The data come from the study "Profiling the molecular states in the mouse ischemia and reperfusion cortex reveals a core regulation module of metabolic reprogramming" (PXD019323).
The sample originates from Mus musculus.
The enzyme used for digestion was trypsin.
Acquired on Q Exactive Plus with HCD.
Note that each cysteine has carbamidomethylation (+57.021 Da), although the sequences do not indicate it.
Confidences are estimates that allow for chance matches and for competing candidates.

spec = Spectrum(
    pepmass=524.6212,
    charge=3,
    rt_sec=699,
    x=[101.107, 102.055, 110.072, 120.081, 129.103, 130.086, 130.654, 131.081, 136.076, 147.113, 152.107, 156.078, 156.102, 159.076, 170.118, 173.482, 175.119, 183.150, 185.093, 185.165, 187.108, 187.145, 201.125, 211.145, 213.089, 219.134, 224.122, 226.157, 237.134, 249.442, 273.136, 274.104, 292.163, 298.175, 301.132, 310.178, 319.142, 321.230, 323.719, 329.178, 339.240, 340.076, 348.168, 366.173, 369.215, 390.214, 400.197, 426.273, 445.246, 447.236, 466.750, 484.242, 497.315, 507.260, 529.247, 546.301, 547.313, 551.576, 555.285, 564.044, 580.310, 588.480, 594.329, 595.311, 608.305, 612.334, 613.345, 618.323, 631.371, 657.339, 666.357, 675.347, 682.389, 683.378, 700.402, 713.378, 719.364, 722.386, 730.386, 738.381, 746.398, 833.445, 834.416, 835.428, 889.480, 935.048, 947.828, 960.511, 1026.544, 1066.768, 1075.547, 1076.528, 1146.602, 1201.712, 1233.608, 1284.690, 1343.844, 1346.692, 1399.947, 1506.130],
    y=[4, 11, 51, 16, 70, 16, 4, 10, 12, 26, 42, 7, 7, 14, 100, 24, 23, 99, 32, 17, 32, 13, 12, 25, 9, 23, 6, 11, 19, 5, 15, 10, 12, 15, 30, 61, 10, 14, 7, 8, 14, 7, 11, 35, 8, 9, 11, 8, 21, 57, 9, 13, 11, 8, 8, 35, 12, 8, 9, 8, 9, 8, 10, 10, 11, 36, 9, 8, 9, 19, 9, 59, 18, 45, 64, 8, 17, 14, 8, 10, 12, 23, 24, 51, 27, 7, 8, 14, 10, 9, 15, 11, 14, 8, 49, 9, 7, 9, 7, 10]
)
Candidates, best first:
1) KPISADAK[+86.0368]EVHYK (0.90)
PTMs: hydroxyisobutyrylation on K8
Elemental formula: C71H114N18O22
Theoretical neutral mass: 1570.8355 Da
Share of listed intensity explained: 45%
Cleavages seen: 12 of 12
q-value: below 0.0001
Stretches of unproven order: none
Annotated peaks: 101.107 [a1]; 102.055 [imm. E]; 110.072 [imm. H]; 129.103 [y1-H2O]; 130.086 [y1-NH3]; 136.076 [imm. Y]; 147.113 [y1]; 224.122 [y3²⁺]; 226.157 [b2]; 274.104 [SAD internal]; 298.175 [PIS internal]; 310.178 [y2]; 321.230 [b3-H2O]; 329.178 [y5-H2O²⁺]; 339.240 [b3]; 369.215 [PISA internal]; 400.197 [VHY internal]; 426.273 [b4]; 445.246 [y6²⁺]; 447.236 [y3]; 484.242 [PISAD internal]; 497.315 [b5]; 546.301 [y4]; 580.310 [K[+86.0368]EVH internal]; 594.329 [b6-H2O]; 595.311 [b6-NH3]; 608.305 [y10-H2O²⁺]; 612.334 [b6]; 657.339 [y5-H2O]; 666.357 [b7-NH3]; 675.347 [y5]; 683.378 [b7]; 713.378 [b12²⁺]; 722.386 [y12²⁺]; 889.480 [y6]; 960.511 [y7]; 1026.544 [b9]; 1075.547 [y8]; 1146.602 [y9]; 1233.608 [y10]; 1346.692 [y11]